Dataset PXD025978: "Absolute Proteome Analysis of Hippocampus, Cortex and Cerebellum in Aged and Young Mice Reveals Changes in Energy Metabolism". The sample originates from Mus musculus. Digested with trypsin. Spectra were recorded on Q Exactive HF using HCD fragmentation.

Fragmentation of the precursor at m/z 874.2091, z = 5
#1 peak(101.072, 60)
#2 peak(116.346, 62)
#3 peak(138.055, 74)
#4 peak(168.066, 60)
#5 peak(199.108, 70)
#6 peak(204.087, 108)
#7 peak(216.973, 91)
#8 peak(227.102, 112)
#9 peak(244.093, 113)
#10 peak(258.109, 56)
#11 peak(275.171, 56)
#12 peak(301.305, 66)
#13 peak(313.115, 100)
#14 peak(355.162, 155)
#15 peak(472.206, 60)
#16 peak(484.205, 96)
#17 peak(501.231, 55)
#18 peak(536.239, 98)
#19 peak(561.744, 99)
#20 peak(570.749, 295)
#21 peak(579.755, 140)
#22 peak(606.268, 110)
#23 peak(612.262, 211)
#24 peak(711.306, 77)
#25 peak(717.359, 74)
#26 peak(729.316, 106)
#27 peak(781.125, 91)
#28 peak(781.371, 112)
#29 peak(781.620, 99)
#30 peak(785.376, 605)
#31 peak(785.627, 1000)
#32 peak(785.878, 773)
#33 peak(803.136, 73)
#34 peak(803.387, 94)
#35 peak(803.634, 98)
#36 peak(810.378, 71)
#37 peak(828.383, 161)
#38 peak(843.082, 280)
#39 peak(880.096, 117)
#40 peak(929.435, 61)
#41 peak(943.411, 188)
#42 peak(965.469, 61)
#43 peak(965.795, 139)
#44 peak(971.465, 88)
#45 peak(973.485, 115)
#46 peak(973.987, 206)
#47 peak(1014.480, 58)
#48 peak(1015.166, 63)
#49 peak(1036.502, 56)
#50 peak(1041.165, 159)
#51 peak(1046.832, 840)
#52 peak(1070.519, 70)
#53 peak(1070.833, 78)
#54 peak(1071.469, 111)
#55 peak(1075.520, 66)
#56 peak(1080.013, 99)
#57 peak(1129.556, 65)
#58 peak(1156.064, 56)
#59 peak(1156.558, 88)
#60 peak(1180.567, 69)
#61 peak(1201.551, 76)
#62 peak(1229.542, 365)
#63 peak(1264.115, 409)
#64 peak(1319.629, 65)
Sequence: EQRGEEVDQSAPEQEQPATVSHEEEQASTIRTSEGLEQK
Match confidence: 0.90
Chemical formula: C177H284N54O75
Calculated monoisotopic mass: 4366.0069 Da
Error: +0.5 ppm
Source protein: Band 4.1-like protein 3 (Epb41l3, Q9WV92)
Taxon: Mus musculus
Precursor neutral mass: 4366.009 Da
Ions assigned: 1046.83: y28³⁺, 1264.12: y23²⁺, 1229.54: b11, 570.75: b10-H2O²⁺, 843.08: y23³⁺, 612.26: internal PEQEQ, 943.41: b8, 828.38: b7, 355.16: internal PEQ, 579.76: b10²⁺, 244.09: internal DQ, 227.10: internal PE, 1071.47: b9, 606.27: b11-H2O²⁺, 729.32: b6, 1080.01: y19²⁺, 536.24: b9²⁺, 484.21: internal PEQE, 971.47: y26³⁺, 711.31: b6-H2O, 1201.55: a11, 810.38: b7-H2O, 199.11: internal PE-CO, 1070.52: y29³⁺, 1319.63: y24-NH3²⁺, 1129.56: y20²⁺, 472.21: b8²⁺, 101.07: imm(Q), 1014.48: y27³⁺, 275.17: y2, 1036.50: y18²⁺, 258.11: b2